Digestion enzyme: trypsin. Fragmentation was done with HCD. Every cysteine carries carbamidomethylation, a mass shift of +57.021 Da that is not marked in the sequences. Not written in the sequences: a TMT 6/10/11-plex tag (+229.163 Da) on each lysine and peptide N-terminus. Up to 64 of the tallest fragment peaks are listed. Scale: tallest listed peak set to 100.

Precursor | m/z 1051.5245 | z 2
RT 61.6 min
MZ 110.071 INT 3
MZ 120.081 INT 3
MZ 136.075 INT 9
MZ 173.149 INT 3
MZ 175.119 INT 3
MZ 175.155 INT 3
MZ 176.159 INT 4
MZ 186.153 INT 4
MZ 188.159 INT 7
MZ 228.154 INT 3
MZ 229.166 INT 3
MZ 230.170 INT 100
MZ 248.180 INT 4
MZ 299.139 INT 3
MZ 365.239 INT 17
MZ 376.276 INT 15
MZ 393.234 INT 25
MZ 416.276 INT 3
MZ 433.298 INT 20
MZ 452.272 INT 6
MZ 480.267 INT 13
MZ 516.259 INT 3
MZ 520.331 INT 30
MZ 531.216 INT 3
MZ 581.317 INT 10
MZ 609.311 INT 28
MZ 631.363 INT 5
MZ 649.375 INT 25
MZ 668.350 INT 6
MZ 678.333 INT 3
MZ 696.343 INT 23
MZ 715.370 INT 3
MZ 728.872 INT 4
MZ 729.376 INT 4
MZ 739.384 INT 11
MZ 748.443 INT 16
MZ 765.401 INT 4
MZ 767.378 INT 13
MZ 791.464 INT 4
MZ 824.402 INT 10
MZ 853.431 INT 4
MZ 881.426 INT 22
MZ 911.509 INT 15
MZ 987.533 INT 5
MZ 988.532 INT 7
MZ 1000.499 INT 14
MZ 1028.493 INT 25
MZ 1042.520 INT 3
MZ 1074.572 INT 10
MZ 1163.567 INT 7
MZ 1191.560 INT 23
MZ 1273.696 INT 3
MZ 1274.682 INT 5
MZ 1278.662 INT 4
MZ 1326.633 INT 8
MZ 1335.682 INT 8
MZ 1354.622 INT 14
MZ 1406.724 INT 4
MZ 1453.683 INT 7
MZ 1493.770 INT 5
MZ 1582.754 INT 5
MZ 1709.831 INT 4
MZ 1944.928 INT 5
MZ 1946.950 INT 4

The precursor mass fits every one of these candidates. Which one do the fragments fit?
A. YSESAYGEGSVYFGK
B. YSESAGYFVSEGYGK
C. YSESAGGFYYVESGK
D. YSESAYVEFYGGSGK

C, YSESAGGFYYVESGK. Match counts for b and y ions: 12 for A, 14 for B, 23 for C and 14 for D.

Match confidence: almost certain, 99%
Assigned peaks: 120.081 [imm. F]; 136.075 [imm. Y]; 230.170 [intact tag]; 365.239 [a1]; 376.276 [y1]; 393.234 [b1]; 416.276 [y2-NH3]; 433.298 [y2]; 452.272 [a2]; 480.267 [b2]; 520.331 [y3]; 581.317 [a3]; 609.311 [b3]; 631.363 [y4-H2O]; 649.375 [y4]; 668.350 [y10²⁺]; 678.333 [b4-H2O]; 696.343 [b4]; 739.384 [a5]; 748.443 [y5]; 767.378 [b5]; 824.402 [b6]; 853.431 [a7]; 881.426 [b7]; 911.509 [y6]; 1000.499 [a8]; 1028.493 [b8]; 1042.520 [prec-H2O²⁺]; 1074.572 [y7]; 1163.567 [a9]; 1191.560 [b9]; 1278.662 [y9]; 1326.633 [a10]; 1335.682 [y10]; 1354.622 [b10]; 1406.724 [y11]; 1453.683 [b11]; 1709.831 [y14]